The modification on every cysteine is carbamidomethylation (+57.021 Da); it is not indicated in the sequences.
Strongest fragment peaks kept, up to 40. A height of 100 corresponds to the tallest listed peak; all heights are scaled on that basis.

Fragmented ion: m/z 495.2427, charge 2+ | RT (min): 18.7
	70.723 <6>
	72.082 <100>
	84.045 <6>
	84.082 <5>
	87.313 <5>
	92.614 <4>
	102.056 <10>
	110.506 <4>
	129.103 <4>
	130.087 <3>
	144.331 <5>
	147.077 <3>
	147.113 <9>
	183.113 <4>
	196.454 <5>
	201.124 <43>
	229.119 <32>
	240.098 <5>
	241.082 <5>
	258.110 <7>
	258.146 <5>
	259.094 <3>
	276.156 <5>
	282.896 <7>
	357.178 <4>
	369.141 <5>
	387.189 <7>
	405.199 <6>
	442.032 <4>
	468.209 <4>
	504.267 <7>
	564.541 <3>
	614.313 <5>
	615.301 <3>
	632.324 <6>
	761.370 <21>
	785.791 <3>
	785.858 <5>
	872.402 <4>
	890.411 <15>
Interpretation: VEEQVEEK
Estimated confidence: confident, 99%
Modified residues: none; Calculated mass: 988.4713 Da; Mass error: -0.5 ppm; Intensity explained: 84%; Backbone bonds with an ion: 7 of 7; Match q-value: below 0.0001; Source protein: Keratin, type II cytoskeletal 8-like (LOC115583920, A0A671XHD7); Position in protein: 562-569; Order taken from the database: none
Fragment matches: 147.113: y1, 276.156: y2, 405.199: y3, 504.267: y4, 632.324: y5, 761.370: y6, 890.411: y7, 229.119: b2, 129.103: y1-H2O, 130.087: y1-NH3, 258.146: y2-H2O, 387.189: y3-H2O, 614.313: y5-H2O, 615.301: y5-NH3, 872.402: y7-H2O, 468.209: b4-H2O, 201.124: a2, 240.098: internal EQ-H2O, 241.082: internal EE-H2O, 258.110: internal EQ, 259.094: internal EE, 357.178: internal EQV, 72.082: V immonium, 84.045: E-H2O immonium, 84.082: K-NH3 immonium, 102.056: E immonium

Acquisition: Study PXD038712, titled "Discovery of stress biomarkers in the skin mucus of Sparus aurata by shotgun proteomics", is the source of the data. Derived from Sparus aurata. Sample conditions: material: skin mucus; treatment: hypoxia. Protein cleavage by trypsin. Which instrument? Q Exactive.